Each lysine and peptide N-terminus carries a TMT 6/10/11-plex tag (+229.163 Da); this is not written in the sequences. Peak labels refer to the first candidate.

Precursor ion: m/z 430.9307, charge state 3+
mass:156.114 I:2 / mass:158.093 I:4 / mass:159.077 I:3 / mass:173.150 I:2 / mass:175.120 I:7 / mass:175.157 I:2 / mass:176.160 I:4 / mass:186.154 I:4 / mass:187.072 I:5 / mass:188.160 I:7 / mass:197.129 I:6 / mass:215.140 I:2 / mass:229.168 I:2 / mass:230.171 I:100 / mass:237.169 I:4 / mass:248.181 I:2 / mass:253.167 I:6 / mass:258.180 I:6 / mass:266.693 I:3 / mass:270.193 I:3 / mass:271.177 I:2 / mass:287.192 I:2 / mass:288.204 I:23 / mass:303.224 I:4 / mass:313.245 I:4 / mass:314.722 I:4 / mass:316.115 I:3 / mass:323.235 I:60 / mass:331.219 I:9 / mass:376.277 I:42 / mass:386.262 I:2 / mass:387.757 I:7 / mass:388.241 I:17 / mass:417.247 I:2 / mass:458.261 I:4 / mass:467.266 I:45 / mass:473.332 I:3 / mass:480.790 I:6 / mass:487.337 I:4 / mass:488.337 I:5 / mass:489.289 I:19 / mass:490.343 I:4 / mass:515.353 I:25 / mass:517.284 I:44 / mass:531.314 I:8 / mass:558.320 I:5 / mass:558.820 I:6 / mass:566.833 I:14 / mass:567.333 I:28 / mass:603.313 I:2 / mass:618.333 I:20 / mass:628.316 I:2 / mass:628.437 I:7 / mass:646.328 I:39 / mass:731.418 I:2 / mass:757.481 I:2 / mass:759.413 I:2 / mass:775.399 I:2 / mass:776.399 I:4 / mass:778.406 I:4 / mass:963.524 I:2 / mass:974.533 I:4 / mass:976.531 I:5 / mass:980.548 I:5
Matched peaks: {"376.277": "y1", "266.693": "y2 2+", "323.235": "y3 2+", "387.757": "y4 2+", "480.790": "y6 2+", "331.219": "b1", "388.241": "b2", "517.284": "b3", "646.328": "b4", "759.413": "b5", "458.261": "b6 2+", "515.353": "y2-NH3", "258.180": "y2-NH3 2+", "628.437": "y3-NH3", "314.722": "y3-NH3 2+", "757.481": "y4-NH3", "628.316": "b4-H2O", "303.224": "a1", "489.289": "a3", "618.333": "a4", "731.418": "a5", "159.077": "GE-CO internal", "187.072": "GE internal", "270.193": "IR internal", "316.115": "GEE internal", "230.171": "cleaved tag"}
Rank 1: TGEEIRK
P(correct): 0.99
Calculated mass: 1289.7709 Da
Precursor error: -0.5 ppm
Matched intensity: 65%
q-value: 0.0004
Protein: Odorant-binding protein 99c (Obp99c, A9QK28)
Species: Drosophila melanogaster
Measured neutral mass: 1289.770 Da
Stretches of unproven order: none

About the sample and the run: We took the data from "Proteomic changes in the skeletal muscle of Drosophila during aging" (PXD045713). organism=Drosophila melanogaster. Sample conditions: run type: fraction series; strain: w1118; material: thorax (skeletal muscle), male; mixed conditions: age 1 week and 8 weeks; fraction: 11. Cleavage enzyme: trypsin. Mass spectrometer: Orbitrap Fusion. Fragmentation method: HCD.